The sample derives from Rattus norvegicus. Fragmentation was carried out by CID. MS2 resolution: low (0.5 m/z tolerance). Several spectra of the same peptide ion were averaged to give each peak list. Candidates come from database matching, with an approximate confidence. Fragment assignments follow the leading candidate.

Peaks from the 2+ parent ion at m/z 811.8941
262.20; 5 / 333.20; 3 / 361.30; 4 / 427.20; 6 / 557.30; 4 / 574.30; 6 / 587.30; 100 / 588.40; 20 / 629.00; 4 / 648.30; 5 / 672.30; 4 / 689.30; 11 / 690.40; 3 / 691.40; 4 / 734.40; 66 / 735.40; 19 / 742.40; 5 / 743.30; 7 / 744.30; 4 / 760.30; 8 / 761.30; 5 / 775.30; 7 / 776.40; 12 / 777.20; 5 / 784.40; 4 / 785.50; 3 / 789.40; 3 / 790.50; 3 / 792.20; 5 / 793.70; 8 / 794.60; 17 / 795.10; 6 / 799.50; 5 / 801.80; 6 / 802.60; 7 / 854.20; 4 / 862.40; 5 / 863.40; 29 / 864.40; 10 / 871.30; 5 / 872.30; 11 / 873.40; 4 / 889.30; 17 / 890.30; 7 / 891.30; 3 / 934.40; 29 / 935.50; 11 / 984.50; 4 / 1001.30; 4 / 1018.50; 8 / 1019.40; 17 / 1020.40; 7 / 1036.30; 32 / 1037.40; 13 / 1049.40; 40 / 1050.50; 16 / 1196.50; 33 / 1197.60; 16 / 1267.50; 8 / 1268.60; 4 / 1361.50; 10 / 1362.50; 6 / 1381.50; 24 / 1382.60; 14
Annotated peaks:
262.20  y2
361.30  y3
427.20  b4
557.30  b5-NH3
574.30  b5
587.30  y5
588.40  y5 M+1
672.30  b6-NH3
689.30  b6
690.40  b6 M+1
691.40  y12++
734.40  y6
735.40  y6 M+1
742.40  b7-H2O
743.30  b7-NH3
744.30  b7-NH3 M+1
760.30  b7
761.30  b7 M+1
863.40  y7
864.40  y7 M+1
871.30  b8-H2O
872.30  b8-NH3
873.40  b8-NH3 M+1
889.30  b8
890.30  b8 M+1
934.40  y8
935.50  y8 M+1
1018.50  b9-H2O
1019.40  b9-NH3
1020.40  b9-NH3 M+1
1036.30  b9
1037.40  b9 M+1
1049.40  y9
1050.50  y9 M+1
1196.50  y10
1197.60  y10 M+1
1267.50  y11
1268.60  y11 M+1
1361.50  b12
1362.50  b12 M+1
1381.50  y12
1382.60  y12 M+1
Candidate peptides:
1. LQNAFDAEFPEVSR [confident, 99%]
Formula: C72H107N19O24
Calculated monoisotopic mass: 1621.7736 Da
Matched intensity: 84%
Backbone bonds with an ion: 10 of 13
Protein match: Solute carrier family 7 member 13 (Slc7a13, Q5RKI7)
Protein positions: 195-208
Taxon: Rattus norvegicus